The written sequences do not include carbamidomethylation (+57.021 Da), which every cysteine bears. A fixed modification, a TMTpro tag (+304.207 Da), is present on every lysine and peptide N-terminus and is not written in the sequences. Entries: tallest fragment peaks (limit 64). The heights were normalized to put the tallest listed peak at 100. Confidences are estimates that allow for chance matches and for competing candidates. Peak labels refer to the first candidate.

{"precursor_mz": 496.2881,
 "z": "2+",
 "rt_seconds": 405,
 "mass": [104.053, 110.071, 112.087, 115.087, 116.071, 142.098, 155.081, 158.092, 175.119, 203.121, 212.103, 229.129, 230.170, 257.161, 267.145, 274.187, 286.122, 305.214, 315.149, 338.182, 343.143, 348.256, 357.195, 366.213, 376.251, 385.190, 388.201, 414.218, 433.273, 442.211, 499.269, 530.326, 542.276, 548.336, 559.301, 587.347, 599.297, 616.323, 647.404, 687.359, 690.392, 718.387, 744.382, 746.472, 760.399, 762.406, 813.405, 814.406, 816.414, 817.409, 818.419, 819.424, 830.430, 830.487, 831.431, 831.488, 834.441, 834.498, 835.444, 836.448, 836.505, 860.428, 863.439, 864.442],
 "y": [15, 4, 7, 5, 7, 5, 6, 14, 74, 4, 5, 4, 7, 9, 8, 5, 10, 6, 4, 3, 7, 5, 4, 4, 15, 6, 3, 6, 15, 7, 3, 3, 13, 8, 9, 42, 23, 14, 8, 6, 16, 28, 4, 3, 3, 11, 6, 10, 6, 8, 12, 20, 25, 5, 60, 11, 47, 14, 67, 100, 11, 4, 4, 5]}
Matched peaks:
y1 +R	175.119
y2 +V	274.187
y5 +PGM	559.301
y6 +G	616.323
b1 +A	376.251
b2 +G	433.273
b3 +P	530.326
b4 +G	587.347
b5 +M	718.387
y1-NH3	158.092
y2-NH3	257.161
y3-NH3	388.201
y5-NH3	542.276
y6-NH3	599.297
a1	348.256
a5	690.392
internal GPG	212.103
internal PGM	286.122
internal GPGM	343.143
internal PGMV	385.190
immonium M	104.053
immonium R-NH3	112.087
intact tag	305.214
Suggested sequence: AGPGMVR - 99%
Calculated monoisotopic mass: 990.5605 Da; Precursor error: +1.1 ppm; Bonds covered: 6 of 6; Species: Mus musculus; Residues whose order the peaks leave open: none

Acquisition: Sample origin: Mus musculus. Sample conditions: material: hematopoietic progenitor cells; extract: total proteome; mixed genotypes: Csnk1a1 wild type, heterozygous floxed, haploinsufficient, E98V mutant; fraction: 28. Digested with trypsin. The mass spectrometer used was Orbitrap Exploris 480, with HCD as the fragmentation method.